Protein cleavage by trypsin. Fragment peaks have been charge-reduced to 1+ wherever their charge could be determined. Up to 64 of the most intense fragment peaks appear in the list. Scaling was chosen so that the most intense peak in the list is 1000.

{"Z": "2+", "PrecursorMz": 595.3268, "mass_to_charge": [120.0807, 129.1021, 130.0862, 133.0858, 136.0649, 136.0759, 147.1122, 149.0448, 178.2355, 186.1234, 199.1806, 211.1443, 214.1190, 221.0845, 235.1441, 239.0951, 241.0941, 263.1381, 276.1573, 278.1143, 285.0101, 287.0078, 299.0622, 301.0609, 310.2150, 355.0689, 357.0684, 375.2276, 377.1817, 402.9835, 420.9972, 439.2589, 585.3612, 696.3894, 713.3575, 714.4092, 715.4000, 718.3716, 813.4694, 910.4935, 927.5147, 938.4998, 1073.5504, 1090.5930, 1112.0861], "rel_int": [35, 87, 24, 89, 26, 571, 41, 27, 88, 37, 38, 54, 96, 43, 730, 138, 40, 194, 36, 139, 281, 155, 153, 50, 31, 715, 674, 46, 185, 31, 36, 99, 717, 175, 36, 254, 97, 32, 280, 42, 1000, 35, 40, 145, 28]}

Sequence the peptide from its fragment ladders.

The uncharged mass of the precursor at m/z 595.3268 (2+) is 1188.639 Da.

y ions read from the C-terminal end; the starting point is water plus a proton (19.018):
y1 147.1122: +128.0944 = K
y2 276.1573: +129.0451 = E
y3 375.2276: +99.0703 = V
y5 585.3612: +210.1336 = possibly L/I + P
y6 714.4092: +129.0480 = E
y7 813.4694: +99.0602 = V
y8 927.5147: +114.0453 = N
y9 1090.5930: +163.0783 = Y
From the last y ion to the whole peptide (MH+): 99.05 = V

Reading from the N-terminal end, the b series starts at a proton (1.007):
b2 263.1381: +262.1308 = possibly V + Y
b3 377.1817: +114.0436 = N

That gives VYNVE[gap 210.1336]VEK; these steps do not settle the rest.

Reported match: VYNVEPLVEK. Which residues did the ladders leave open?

The gap of 210.1336 is PL, calculated 210.137.
Calculated mass 1188.639 Da; observed 1188.639 Da.

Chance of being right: 99%
Annotated peaks: [(129.1021, "y1-H2O"), (130.0862, "y1-NH3"), (136.0759, "imm Y"), (147.1122, "y1"), (186.1234, "int. NV-CO"), (211.1443, "int. PL"), (214.1190, "int. NV"), (235.1441, "a2"), (263.1381, "b2"), (276.1573, "y2"), (278.1143, "int. YN"), (310.2150, "int. PLV"), (375.2276, "y3"), (377.1817, "b3"), (439.2589, "int. VEPL"), (585.3612, "y5"), (696.3894, "y6-H2O"), (714.4092, "y6"), (813.4694, "y7"), (910.4935, "y8-NH3"), (927.5147, "y8"), (1073.5504, "y9-NH3"), (1090.5930, "y9")]